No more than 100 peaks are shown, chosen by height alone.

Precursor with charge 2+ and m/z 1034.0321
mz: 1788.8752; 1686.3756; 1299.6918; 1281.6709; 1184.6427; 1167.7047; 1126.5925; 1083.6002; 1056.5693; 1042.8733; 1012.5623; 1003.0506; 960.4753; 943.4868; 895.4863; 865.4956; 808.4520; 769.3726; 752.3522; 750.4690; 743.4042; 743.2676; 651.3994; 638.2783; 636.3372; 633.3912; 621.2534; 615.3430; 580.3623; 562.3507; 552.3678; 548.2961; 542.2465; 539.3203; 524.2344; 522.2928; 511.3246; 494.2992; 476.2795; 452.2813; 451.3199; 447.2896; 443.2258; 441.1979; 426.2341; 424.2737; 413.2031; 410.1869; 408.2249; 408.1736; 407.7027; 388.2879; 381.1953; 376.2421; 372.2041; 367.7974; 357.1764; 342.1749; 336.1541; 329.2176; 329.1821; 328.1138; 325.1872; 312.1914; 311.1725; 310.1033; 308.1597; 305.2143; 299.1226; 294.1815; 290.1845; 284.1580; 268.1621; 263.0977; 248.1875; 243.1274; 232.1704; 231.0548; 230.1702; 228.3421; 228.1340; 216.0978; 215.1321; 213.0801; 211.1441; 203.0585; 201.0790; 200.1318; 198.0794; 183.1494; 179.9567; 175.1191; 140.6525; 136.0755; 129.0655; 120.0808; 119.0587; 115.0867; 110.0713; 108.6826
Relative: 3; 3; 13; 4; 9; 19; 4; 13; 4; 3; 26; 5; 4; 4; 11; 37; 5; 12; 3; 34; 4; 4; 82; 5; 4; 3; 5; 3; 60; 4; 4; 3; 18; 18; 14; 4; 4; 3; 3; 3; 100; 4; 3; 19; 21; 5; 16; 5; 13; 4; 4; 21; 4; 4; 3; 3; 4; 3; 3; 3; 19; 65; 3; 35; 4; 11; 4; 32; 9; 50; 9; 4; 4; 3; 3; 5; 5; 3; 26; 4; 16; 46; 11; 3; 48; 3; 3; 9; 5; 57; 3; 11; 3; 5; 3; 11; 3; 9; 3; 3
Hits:
#1 DDPLTNLNTAFDVAEK(tmtpro) (99%)
Mods: a TMTpro tag on K16; Calculated mass: 2066.0493 Da; Mass error: +0.2 ppm; Backbone bonds with an ion: 12 of 15; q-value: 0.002; Measured neutral mass: 2066.050 Da
Peak annotations: 451.32 y1, 580.36 y2, 651.40 y3, 750.47 y4, 865.50 y5, 1012.56 y6, 1083.60 y7, 1184.64 y8, 328.11 b3, 441.20 b4, 542.25 b5, 769.37 b7, 562.35 y2-H2O, 633.39 y3-H2O, 1281.67 y9-NH3, 310.10 b3-H2O, 524.23 b5-H2O, 638.28 b6-H2O, 752.35 b7-NH3, 413.20 a4, 183.15 internal-PL-CO, 211.14 internal-PL, 216.10 internal-TN, 228.13 internal-NL, 294.18 internal-PLT-H2O, 311.17 internal-LTN-H2O, 312.19 internal-PLT, 329.18 internal-LTN, 342.17 internal-NLN, 426.23 internal-PLTN, 443.23 internal-TNLN, 539.32 internal-PLTNL, 120.08 immonium F, 305.21 whole tag

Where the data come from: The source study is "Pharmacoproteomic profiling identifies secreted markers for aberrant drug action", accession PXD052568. Sample from Homo sapiens. The sample: strain: HepaRG. The enzyme used for digestion was trypsin.